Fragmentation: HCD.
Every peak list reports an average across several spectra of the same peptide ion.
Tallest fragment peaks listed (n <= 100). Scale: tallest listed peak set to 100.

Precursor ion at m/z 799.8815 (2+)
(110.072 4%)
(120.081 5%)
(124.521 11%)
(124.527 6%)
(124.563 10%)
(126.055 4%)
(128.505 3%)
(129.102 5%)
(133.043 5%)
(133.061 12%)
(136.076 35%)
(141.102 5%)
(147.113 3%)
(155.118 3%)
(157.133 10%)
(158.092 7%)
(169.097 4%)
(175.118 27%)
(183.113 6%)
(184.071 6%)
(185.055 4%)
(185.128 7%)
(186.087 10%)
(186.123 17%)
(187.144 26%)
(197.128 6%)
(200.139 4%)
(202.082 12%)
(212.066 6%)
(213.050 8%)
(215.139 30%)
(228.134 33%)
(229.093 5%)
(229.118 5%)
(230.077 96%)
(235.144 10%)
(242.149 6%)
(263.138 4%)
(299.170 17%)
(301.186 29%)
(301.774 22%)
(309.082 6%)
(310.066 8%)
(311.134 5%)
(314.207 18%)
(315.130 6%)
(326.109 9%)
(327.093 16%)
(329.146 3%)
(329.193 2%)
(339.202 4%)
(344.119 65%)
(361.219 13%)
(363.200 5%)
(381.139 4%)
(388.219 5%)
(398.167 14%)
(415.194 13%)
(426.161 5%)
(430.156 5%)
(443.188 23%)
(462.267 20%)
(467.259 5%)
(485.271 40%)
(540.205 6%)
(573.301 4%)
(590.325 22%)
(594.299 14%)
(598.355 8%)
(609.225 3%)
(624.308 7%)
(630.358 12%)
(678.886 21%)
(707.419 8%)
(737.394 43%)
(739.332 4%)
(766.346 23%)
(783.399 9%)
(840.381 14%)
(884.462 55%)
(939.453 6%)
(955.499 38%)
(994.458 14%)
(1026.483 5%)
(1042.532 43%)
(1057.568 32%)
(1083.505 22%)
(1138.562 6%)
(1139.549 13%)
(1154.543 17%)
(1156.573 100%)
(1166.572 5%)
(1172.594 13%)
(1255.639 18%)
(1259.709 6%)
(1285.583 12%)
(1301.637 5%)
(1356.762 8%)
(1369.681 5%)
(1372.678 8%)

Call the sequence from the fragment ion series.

The precursor ion (m/z 799.8815, charge 2+) has a neutral mass of 1597.748 Da.

The y-ion series, read from the C-terminus, with a start of 19.018 (water plus a proton):
y1 175.118: +156.100 = R
y3 361.219: +186.101 = perhaps S + V (order unknown)
y4 462.267: +101.048 = T
y5 590.325: +128.058 = Q
y6 737.394: +147.069 = F
y7 884.462: +147.068 = F
y8 955.499: +71.037 = A
y9 1042.532: +87.033 = S
y10 1156.573: +114.041 = N
y11 1255.639: +99.066 = V
y12 1369.681: +114.042 = N
Intact peptide (MH+) less the final y ion: 229.07 = perhaps D + N (order unknown)

We read the b series from the N-terminus, starting from a proton (1.007):
b2 230.077: +229.070 = perhaps D + N (order unknown)
b3 344.119: +114.042 = N
b4 443.188: +99.069 = V

Together the steps give [229.070]NVNSAFFQT[186.101]R, with each open stretch written as its mass.

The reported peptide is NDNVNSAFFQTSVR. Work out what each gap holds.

Gap 229.070 -> ND (229.070)
Gap 186.101 -> SV (186.100)
The peptide's calculated mass is 1597.748 Da.

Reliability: secure, 99%
Fragment annotation:
mz,ion
120.081,Imm-F
158.092,y1-NH3
175.118,y1
202.082,a2
212.066,b2-H2O
213.050,b2-NH3
230.077,b2
326.109,b3-H2O
327.093,b3-NH3
329.146,int DNV
344.119,b3
361.219,y3
415.194,a4
426.161,b4-NH3
443.188,b4
462.267,y4
540.205,b5-NH3
573.301,y5-NH3
590.325,y5
737.394,y6
884.462,y7
955.499,y8
1042.532,y9
1138.562,y10-H2O
1139.549,y10-NH3
1156.573,y10
1255.639,y11
1369.681,y12